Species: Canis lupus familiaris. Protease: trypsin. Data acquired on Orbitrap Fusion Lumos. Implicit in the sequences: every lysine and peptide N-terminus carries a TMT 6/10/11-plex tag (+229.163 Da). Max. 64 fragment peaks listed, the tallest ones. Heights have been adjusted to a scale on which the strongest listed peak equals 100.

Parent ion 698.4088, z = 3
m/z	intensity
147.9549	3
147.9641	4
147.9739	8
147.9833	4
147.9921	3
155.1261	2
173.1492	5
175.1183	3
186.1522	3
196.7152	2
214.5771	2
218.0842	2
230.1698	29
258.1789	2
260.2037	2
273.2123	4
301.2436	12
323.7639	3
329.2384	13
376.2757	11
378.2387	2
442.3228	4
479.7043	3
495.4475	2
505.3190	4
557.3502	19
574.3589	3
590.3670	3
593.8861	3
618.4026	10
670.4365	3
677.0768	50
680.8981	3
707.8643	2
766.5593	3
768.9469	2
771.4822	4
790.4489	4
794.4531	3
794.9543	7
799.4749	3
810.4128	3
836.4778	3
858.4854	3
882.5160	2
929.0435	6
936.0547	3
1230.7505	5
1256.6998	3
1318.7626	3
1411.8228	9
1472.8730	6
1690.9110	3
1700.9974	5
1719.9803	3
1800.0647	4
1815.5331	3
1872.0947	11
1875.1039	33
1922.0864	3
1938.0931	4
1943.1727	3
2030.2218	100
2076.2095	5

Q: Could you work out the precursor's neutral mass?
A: 2092.205 Da; that is (m/z − 1.00728) times 3.

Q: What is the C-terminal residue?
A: The residue is lysine (K).

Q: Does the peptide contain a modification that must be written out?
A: Yes. To be listed: oxidation on M6.

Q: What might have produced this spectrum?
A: VLDLEM[+15.9949]KGDIEK
Reliability: almost certain

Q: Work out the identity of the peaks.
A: {"376.2757": "y1", "505.3190": "y2", "618.4026": "y3", "790.4489": "y5", "574.3589": "y6²⁺", "768.9469": "y9²⁺", "329.2384": "b1", "442.3228": "b2", "557.3502": "b3", "670.4365": "b4", "799.4749": "b5", "680.8981": "b8²⁺", "794.9543": "b10²⁺", "1230.7505": "y7-CH4SO", "1472.8730": "y9-CH4SO", "882.5160": "b6-CH4SO", "1411.8228": "b9-CH4SO", "301.2436": "a1", "771.4822": "a5", "677.0768": "prec-CH4SO³⁺", "230.1698": "tag ion"}

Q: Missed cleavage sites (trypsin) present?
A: n = 1; after K7.

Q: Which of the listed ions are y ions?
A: y1, y2, y3, y5, y6 and y9.